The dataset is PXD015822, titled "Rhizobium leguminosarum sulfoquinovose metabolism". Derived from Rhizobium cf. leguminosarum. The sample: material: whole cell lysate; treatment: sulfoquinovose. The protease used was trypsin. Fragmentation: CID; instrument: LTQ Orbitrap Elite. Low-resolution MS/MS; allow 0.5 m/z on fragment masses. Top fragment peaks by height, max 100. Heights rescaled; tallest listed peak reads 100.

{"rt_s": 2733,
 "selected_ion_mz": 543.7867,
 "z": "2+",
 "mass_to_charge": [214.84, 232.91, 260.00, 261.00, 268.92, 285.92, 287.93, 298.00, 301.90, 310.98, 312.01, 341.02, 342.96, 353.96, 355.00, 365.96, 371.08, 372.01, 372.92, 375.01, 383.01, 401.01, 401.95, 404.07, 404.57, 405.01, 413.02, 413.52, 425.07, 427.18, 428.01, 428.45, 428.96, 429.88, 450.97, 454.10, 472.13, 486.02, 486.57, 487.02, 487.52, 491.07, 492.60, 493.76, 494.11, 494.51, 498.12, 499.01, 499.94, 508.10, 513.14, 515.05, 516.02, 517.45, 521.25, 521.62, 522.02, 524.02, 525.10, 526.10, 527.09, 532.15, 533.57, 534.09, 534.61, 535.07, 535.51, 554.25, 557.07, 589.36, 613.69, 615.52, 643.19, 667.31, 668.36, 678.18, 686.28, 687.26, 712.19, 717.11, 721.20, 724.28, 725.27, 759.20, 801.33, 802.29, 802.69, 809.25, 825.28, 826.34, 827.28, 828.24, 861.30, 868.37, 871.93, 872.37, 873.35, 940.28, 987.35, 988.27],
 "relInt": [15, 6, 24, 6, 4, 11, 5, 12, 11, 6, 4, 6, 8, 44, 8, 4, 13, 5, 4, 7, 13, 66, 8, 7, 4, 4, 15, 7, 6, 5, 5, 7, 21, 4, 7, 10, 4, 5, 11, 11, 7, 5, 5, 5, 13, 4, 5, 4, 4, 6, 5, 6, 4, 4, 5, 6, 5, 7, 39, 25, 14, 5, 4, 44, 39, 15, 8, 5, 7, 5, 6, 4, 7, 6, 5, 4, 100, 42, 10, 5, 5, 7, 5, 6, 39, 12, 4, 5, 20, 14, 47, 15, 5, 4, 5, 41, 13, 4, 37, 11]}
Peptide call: VN(+0.98)ADPTLDLK
Certainty: firm
Modifications: deamidation on N2
Elemental formula: C47H79N11O18
Monoisotopic mass: 1085.5605 Da
Share of listed intensity explained: 48%
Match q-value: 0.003
Neutral mass: 1085.559 Da
Residues whose order the peaks leave open: T6-L7
Annotated peaks: 686.28 is y6; 401.01 is b4; 827.28 is b8; 687.26 is y6 M+1; 872.37 is y8; 534.61 is precursor-H2O 2+; 801.33 is y7; 987.35 is y9; 260.00 is y2; 828.24 is b8 M+1; 214.84 is b2; 494.11 is y9 2+; 383.01 is b4-H2O; 873.35 is y8 M+1; 802.29 is y7 M+1; 285.92 is b3; 988.27 is y9 M+1; 712.19 is b7; 401.95 is b4 M+1; 375.01 is y3; 498.12 is b5; 809.25 is b8-H2O; 268.92 is b3-NH3; 940.28 is b9